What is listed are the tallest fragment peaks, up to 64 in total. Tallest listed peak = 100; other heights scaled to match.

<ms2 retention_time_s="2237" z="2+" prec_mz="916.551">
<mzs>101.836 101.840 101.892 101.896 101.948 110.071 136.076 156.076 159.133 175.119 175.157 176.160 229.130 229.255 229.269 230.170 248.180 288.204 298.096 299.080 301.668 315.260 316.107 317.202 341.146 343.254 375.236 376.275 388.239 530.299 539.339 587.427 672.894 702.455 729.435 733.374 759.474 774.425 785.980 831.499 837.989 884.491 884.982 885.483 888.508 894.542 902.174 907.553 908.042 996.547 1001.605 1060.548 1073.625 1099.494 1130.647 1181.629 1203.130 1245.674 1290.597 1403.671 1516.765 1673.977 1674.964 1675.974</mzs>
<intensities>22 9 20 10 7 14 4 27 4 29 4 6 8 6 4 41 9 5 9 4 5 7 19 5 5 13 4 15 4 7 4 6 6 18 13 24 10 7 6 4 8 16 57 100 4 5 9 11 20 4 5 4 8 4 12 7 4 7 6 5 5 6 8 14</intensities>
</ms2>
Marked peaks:
* 175.119 = y1 +R
* 375.236 = y3 +LS
* 759.474 = y7
* 888.508 = y8 +E
* 1001.605 = y9 +L
* 1245.674 = y11 +DE
* 587.427 = b1 +[TMT6plex]-K[TMT6plex]
* 702.455 = b2 +D
* 831.499 = b3 +E
* 1073.625 = b5 +LE
* 1130.647 = b6 +G
* 672.894 = b8²⁺ +TL
* 729.435 = b9²⁺ +I
* 785.980 = b10²⁺ +L
* 907.553 = parent-H2O²⁺
* 908.042 = parent-NH3²⁺
* 230.170 = whole tag
Interpretation: [TMT6plex]-K[TMT6plex]DELEGTLILSR
Confidence in the match: 99%
PTMs: a TMT 6/10/11-plex tag on the N-terminus and a TMT 6/10/11-plex tag on K1 | Theoretical neutral mass: 1831.0821 Da | Intensity explained: 27% | Bond coverage: 10 of 11 | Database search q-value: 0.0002 | Protein match: Small ribosomal subunit protein bS1 (DQK91_03295, A0A6P1ZKT8) | Protein positions: 91-102 | Species: Oceanidesulfovibrio marinus | Observed mass: 1831.087 Da

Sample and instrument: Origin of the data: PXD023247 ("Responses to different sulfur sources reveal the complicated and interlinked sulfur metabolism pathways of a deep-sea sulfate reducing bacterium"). Biological source: Oceanidesulfovibrio marinus. Experimental condition: run type: fraction series; strain: CS1; material: cells. Peptides were generated by digestion with trypsin. How were the spectra acquired? On Q Exactive Plus, using HCD.